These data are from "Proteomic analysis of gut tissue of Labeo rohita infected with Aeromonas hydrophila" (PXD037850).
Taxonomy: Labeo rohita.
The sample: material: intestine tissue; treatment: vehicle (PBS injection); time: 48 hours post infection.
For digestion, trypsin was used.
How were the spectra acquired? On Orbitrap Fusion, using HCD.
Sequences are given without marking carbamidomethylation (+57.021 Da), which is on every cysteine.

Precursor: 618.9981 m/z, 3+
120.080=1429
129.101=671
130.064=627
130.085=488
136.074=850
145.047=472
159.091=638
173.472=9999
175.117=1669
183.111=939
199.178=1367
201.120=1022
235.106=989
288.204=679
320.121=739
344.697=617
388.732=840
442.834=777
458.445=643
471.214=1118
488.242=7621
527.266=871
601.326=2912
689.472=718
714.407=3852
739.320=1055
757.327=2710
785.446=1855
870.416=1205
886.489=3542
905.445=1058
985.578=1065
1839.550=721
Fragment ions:
y4	488.242
y6	714.407
y8	886.489
y5	601.326
b7	757.327
y7	785.446
y1	175.117
b8	870.416
y4-NH3	471.214
b7-H2O	739.320
a2	201.120
Candidates: {"LDQEAEALVTAILPSER": 0.99}
Mods: none; Formula: C80H135N21O29; Calculated mass: 1853.9735 Da; Intensity explained: 51%; Precursor neutral mass: 1853.972 Da